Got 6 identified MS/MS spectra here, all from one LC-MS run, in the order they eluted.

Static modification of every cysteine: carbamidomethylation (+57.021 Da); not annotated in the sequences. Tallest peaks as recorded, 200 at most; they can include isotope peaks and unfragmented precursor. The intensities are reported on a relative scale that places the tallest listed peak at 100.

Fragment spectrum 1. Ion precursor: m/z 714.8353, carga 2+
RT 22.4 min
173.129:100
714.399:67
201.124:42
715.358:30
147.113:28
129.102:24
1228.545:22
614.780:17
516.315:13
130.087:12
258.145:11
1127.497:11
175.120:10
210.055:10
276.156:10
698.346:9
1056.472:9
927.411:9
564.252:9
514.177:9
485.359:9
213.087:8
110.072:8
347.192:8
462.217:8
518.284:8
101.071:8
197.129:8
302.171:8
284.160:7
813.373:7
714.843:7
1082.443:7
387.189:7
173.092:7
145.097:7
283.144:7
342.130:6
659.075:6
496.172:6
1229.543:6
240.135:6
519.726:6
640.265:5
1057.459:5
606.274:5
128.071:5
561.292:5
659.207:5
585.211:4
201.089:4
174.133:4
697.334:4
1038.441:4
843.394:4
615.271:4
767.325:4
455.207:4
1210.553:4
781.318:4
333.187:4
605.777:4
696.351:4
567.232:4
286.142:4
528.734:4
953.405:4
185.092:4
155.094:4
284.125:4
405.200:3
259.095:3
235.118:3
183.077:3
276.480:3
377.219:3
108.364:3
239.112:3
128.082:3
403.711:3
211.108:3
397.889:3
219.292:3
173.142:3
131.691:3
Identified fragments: 147.113 = y1; 276.156 = y2; 347.192 = y3; 462.217 = y4; 561.292 = y5; 698.346 = y6; 813.373 = y7; 927.411 = y8; 528.734 = y9++; 1127.497 = y10; 564.252 = y10++; 1228.545 = y11; 614.780 = y11++; 201.124 = b2; 302.171 = b3; 129.102 = y1-H2O; 130.087 = y1-NH3; 258.145 = y2-H2O; 455.207 = y8-H2O++; 1038.441 = y9-H2O; 519.726 = y9-H2O++; 605.777 = y11-H2O++; 284.160 = b3-H2O; 173.129 = a2; 145.097 = internal TA-CO; 173.092 = internal TA; 183.077 = internal AE-H2O; 201.089 = internal AE; 286.142 = internal VDA; 110.072 = imm H; 174.133 = a2 13C; 606.274 = y11-H2O++ 13C; 1229.543 = y11 13C
Top candidate: TVTAENDHVDAEK, confident, 99%
Calculated mass: 1427.6529 Da
Stretches of unproven order: T1-V2

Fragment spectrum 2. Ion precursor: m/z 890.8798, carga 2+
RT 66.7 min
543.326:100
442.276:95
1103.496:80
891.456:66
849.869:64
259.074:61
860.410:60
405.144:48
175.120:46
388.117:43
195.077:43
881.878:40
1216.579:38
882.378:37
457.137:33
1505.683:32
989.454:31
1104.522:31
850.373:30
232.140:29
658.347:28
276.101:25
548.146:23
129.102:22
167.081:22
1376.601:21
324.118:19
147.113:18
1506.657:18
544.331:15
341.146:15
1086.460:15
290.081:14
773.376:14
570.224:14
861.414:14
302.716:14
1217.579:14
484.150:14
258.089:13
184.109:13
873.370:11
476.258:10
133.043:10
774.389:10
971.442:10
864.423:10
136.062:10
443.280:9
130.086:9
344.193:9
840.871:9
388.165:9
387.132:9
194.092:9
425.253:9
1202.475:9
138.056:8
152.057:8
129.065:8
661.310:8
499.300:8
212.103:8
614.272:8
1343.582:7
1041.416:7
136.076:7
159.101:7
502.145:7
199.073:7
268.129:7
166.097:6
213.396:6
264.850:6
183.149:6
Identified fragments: 175.120 = y1; 232.140 = y2; 442.276 = y4; 543.326 = y5; 658.347 = y6; 773.376 = y7; 860.410 = y8; 989.454 = y9; 1103.496 = y10; 1216.579 = y11; 1376.601 = y12; 276.101 = b2; 405.144 = b3; 425.253 = y4-NH3; 971.442 = y9-H2O; 1086.460 = y10-NH3; 212.103 = b2-CH4SO; 258.089 = b2-H2O; 259.074 = b2-NH3; 341.146 = b3-CH4SO; 387.132 = b3-H2O; 388.117 = b3-NH3; 548.146 = b4-NH3; 881.878 = precursor-H2O++; 290.081 = internal EC; 388.165 = internal CLN; 133.043 = imm C(cam); 443.280 = y4 13C; 544.331 = y5 13C; 861.414 = y8 13C; 882.378 = precursor-H2O++ 13C; 1217.579 = y11 13C
Top candidate: QM[Oxidation]ECLNESDDTPLGR, confident, 99%
Calculated mass: 1779.7404 Da
Stretches of unproven order: Q1-M2, P12-L13

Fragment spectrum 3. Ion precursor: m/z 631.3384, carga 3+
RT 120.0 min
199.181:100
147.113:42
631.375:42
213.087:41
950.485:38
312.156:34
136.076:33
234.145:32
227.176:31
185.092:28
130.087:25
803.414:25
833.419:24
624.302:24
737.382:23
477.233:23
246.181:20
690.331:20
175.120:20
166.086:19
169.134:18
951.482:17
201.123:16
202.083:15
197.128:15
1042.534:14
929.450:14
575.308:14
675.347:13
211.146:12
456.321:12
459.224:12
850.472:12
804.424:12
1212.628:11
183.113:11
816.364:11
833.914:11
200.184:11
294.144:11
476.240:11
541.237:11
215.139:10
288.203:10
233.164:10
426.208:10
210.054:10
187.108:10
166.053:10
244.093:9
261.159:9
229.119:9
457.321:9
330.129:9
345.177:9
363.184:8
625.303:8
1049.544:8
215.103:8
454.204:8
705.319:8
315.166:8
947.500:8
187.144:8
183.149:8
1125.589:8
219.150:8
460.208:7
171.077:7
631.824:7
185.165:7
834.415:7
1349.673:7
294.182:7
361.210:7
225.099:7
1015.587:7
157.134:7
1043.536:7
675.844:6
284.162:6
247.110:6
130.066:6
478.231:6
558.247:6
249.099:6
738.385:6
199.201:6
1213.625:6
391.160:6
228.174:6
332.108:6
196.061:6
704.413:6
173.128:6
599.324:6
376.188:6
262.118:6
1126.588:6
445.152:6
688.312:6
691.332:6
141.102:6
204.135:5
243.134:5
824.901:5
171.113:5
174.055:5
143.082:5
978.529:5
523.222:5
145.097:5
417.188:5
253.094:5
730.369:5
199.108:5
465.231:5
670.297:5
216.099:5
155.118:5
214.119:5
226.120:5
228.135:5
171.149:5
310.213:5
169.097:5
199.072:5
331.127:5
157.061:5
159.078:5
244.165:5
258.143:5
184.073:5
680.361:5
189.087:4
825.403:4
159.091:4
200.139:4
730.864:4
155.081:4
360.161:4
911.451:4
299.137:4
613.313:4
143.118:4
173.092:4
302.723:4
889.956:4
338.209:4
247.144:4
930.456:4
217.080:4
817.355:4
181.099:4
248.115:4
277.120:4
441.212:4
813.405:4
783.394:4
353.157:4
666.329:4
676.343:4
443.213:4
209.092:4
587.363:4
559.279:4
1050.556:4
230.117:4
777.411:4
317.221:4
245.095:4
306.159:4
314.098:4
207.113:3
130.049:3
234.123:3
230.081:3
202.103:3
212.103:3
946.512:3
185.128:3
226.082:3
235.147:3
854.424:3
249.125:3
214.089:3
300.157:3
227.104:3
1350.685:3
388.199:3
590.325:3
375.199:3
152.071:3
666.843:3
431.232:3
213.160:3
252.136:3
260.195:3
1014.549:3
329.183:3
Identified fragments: 147.113 = y1; 234.145 = y2; 363.184 = y3; 477.233 = y4; 624.302 = y5; 737.382 = y6; 850.472 = y7; 978.529 = y8; 1125.589 = y9; 1212.628 = y10; 1349.673 = y11; 675.347 = y11++; 833.419 = y14++; 889.956 = y15++; 227.176 = b2; 1042.534 = b9; 130.087 = y1-NH3; 345.177 = y3-H2O; 173.092 = y3-H2O++; 459.224 = y4-H2O; 460.208 = y4-NH3; 230.117 = y4-H2O++; 666.843 = y11-NH3++; 730.369 = y12-H2O++; 824.901 = y14-NH3++; 310.213 = b3-H2O; 375.199 = b7-H2O++; 199.181 = a2; 331.127 = internal NES; 353.157 = internal SQH; 391.160 = internal FNE; 454.204 = internal TSQH; 200.184 = a2 13C; 235.147 = y2 13C; 625.303 = y5 13C; 675.844 = y11++ 13C; 676.343 = y11++ 13C2; 738.385 = y6 13C; 825.403 = y14-NH3++ 13C; 833.914 = y14++ 13C; 834.415 = y14++ 13C2; 1043.536 = b9 13C; 1126.588 = y9 13C; 1213.625 = y10 13C; 1350.685 = y11 13C
Top candidate: IITSQHSFQILFNESK, confident, 99%
Calculated mass: 1890.9840 Da
Stretches of unproven order: T3-Q5
Probably mixed in: DPVFIDVDDVK, charge 2, m/z 631.32; its peaks: 213.087 = b2; 246.181 = y2; 312.156 = b3; 361.210 = y3; 476.240 = y4; 575.308 = y5; 690.331 = y6; 803.414 = y7; 950.485 = y8

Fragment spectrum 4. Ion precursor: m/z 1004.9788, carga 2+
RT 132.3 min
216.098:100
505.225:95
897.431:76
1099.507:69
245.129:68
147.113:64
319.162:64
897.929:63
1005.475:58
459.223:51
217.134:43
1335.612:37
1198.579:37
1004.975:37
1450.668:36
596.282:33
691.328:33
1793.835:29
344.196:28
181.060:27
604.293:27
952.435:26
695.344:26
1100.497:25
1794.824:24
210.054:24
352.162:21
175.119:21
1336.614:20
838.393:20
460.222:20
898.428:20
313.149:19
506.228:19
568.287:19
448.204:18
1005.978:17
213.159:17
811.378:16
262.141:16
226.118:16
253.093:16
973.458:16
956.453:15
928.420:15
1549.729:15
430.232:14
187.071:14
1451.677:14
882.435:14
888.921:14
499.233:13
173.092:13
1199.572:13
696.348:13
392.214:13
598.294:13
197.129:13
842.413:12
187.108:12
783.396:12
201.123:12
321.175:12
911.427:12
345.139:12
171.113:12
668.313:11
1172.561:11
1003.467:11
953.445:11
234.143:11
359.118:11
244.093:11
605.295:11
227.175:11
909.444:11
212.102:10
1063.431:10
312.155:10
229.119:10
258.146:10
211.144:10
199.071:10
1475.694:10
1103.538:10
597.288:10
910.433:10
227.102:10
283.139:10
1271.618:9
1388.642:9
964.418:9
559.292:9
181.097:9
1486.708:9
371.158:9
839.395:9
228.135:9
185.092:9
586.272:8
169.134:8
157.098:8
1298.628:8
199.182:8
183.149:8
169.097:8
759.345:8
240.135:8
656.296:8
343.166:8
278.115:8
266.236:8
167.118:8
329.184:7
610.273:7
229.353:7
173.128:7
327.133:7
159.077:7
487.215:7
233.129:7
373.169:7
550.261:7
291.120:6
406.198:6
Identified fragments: 147.113 = y1; 262.141 = y2; 319.162 = y3; 448.204 = y4; 505.225 = y5; 604.293 = y6; 691.328 = y7; 838.393 = y8; 952.435 = y9; 1099.507 = y10; 550.261 = y10++; 1198.579 = y11; 1335.612 = y12; 668.313 = y12++; 1450.668 = y13; 1549.729 = y14; 1793.835 = y16; 897.431 = y16++; 216.098 = b2; 313.149 = b3; 559.292 = b5; 811.378 = b7; 910.433 = b8; 586.272 = b10++; 487.215 = y5-H2O; 888.921 = y16-NH3++; 199.071 = b2-NH3; 656.296 = b6-H2O; 1388.642 = b12-NH3; 1486.708 = b13-H2O; 1004.975 = precursor++; 157.098 = internal VG; 159.077 = internal GE-CO; 169.097 = internal SV-H2O; 187.071 = internal GE; 187.108 = internal SV; 217.134 = internal PF-CO; 226.118 = internal QP; 244.093 = internal GEG; 245.129 = internal PF; 253.093 = internal DH; 344.196 = internal PFV; 352.162 = internal VDH; 359.118 = internal GEGD; 373.169 = internal SVGE; 459.223 = internal PFVD; 499.233 = internal FVDH; 596.282 = internal PFVDH; 506.228 = y5 13C; 597.288 = internal PFVDH 13C; 605.295 = y6 13C; 839.395 = y8 13C; 897.929 = y16++ 13C; 898.428 = y16++ 13C2; 953.445 = y9 13C; 1005.475 = precursor++ 13C; 1005.978 = precursor++ 13C2; 1199.572 = y11 13C; 1336.614 = y12 13C; 1451.677 = y13 13C; 1794.824 = y16 13C
Top candidate: SQPFVDHVFNFSVGEGDK, confident, 99%
Calculated mass: 2007.9327 Da
Stretches of unproven order: S1-Q2

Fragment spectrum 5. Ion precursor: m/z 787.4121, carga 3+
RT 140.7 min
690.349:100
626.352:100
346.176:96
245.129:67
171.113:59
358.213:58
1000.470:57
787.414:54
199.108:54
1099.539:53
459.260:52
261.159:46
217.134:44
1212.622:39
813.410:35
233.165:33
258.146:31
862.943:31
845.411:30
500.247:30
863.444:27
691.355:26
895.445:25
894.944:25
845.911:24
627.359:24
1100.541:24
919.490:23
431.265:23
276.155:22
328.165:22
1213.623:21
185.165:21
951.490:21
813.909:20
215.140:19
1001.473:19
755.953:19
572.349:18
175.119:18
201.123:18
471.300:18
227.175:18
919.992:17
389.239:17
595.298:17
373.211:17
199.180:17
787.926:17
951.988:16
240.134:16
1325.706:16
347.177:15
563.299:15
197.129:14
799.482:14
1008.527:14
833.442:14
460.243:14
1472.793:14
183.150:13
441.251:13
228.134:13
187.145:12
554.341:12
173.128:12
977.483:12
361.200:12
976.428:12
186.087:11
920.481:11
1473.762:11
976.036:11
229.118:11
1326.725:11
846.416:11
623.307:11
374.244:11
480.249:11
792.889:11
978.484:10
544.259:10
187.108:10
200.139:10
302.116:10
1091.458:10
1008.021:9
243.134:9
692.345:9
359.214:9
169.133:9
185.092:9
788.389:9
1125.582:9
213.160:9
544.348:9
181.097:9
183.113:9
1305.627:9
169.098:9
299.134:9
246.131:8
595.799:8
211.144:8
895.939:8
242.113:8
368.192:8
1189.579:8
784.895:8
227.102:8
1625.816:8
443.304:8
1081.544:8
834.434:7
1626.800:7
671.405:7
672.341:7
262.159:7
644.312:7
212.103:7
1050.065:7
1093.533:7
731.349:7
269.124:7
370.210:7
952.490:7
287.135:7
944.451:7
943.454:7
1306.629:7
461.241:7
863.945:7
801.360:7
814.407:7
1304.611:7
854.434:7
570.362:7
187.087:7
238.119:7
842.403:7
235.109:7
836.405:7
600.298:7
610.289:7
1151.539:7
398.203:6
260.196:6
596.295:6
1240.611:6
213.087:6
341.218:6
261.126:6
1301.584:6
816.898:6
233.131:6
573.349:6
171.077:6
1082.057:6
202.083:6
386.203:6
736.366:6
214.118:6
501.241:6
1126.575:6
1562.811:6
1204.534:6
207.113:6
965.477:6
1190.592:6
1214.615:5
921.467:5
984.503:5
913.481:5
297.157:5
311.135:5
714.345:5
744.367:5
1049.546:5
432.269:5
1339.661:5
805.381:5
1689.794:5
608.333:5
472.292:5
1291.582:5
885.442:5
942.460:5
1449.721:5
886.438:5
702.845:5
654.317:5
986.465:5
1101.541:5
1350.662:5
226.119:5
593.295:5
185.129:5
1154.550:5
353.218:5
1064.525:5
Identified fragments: 276.155 = y2; 389.239 = y3; 593.295 = y5; 690.349 = y6; 805.381 = y7; 1189.579 = y10; 595.298 = y10++; 1304.611 = y11; 816.898 = y14++; 845.411 = y15++; 894.944 = y16++; 951.490 = y17++; 1008.021 = y18++; 199.108 = b2; 346.176 = b3; 459.260 = b4; 572.349 = b5; 258.146 = y2-H2O; 626.352 = y6-CH4SO; 672.341 = y6-H2O; 563.299 = y10-CH4SO++; 1240.611 = y11-CH4SO; 784.895 = y14-CH4SO++; 1625.816 = y15-CH4SO; 813.410 = y15-CH4SO++; 836.405 = y15-H2O++; 862.943 = y16-CH4SO++; 919.490 = y17-CH4SO++; 181.097 = b2-H2O; 328.165 = b3-H2O; 441.251 = b4-H2O; 977.483 = b18-H2O++; 171.113 = a2; 431.265 = a4; 544.348 = a5; 787.414 = precursor+++; 269.124 = internal GTQ-H2O; 287.135 = internal GTQ; 302.116 = internal PGM[Oxidation]; 358.213 = internal PFL; 374.244 = internal FLL; 386.203 = internal VGTQ; 471.300 = internal PFLL; 500.247 = internal DLRD; 570.362 = internal PFLLV; 347.177 = b3 13C; 359.214 = internal PFL 13C; 432.269 = a4 13C; 573.349 = b5 13C; 595.799 = y10++ 13C; 627.359 = y6-CH4SO 13C; 691.355 = y6 13C; 813.909 = y15-CH4SO++ 13C; 814.407 = y15-CH4SO++ 13C2; 845.911 = y15++ 13C; 846.416 = y15++ 13C2; 863.444 = y16-CH4SO++ 13C; 863.945 = y16-CH4SO++ 13C2; 895.445 = y16++ 13C; 895.939 = y16++ 13C2; 919.992 = y17-CH4SO++ 13C; 951.988 = y17++ 13C; 952.490 = y17++ 13C2; 1008.527 = y18++ 13C; 1190.592 = y10 13C
Top candidate: TPFLLVGTQVDLRDDPGM[Oxidation]LEK, fairly confident, 90%
Calculated mass: 2359.2093 Da
Stretches of unproven order: T1-P2, T8-V10, L12-D14, G17-M18, E20-K21

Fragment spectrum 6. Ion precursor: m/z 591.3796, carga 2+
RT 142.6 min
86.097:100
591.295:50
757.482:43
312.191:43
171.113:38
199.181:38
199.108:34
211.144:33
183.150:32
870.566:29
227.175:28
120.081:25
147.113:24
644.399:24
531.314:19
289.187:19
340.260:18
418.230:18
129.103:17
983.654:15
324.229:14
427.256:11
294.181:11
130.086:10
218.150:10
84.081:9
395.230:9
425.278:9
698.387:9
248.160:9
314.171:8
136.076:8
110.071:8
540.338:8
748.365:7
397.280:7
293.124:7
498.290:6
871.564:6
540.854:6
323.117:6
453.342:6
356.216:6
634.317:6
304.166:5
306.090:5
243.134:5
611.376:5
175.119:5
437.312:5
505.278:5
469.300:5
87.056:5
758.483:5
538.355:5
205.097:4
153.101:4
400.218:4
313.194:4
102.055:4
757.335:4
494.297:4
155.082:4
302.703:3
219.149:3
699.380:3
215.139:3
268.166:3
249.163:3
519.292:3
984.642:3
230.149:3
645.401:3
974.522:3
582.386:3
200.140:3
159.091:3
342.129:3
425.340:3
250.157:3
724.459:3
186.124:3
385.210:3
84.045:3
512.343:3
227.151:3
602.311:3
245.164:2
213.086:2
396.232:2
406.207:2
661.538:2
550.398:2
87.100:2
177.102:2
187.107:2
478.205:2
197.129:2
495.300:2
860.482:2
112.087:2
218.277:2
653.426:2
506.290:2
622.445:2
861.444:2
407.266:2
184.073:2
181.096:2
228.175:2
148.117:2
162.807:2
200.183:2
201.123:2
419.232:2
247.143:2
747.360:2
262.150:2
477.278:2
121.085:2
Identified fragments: 147.113 = y1; 218.150 = y2; 289.187 = y3; 418.230 = y4; 531.314 = y5; 644.399 = y6; 757.482 = y7; 870.566 = y8; 983.654 = y9; 540.854 = y10++; 199.108 = b2; 312.191 = b3; 425.278 = b4; 538.355 = b5; 129.103 = y1-H2O; 130.086 = y1-NH3; 200.140 = y2-H2O; 201.123 = y2-NH3; 400.218 = y4-H2O; 181.096 = b2-H2O; 294.181 = b3-H2O; 407.266 = b4-H2O; 171.113 = a2; 397.280 = a4; 183.150 = internal PL-CO; 199.181 = internal LI-CO; 211.144 = internal PL; 215.139 = internal IE-CO; 227.175 = internal LI; 243.134 = internal IE; 314.171 = internal IEA; 324.229 = internal PLI; 340.260 = internal LIL; 356.216 = internal LIE; 385.210 = internal IEAA; 427.256 = internal LIEA; 437.312 = internal PLIL; 453.342 = internal LILL; 469.300 = internal LLIE; 550.398 = internal PLILL; 84.045 = imm E-H2O; 84.081 = imm K-NH3; 86.097 = imm L/I; 102.055 = imm E; 87.100 = imm L/I 13C; 148.117 = y1 13C; 200.183 = internal LI-CO 13C; 313.194 = b3 13C; 419.232 = y4 13C; 645.401 = y6 13C; 758.483 = y7 13C; 871.564 = y8 13C
Top candidate: TPLILLIEAAK, confident, 99%
Calculated mass: 1180.7431 Da
Stretches of unproven order: none

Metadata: Species in the dataset: Caenorhabditis elegans and Homo sapiens. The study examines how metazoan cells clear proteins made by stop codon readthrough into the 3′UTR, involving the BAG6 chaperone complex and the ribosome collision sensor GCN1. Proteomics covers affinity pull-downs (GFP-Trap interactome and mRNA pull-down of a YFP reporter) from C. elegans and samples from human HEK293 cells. The protease used was trypsin. Setup: Q Exactive HF, HCD.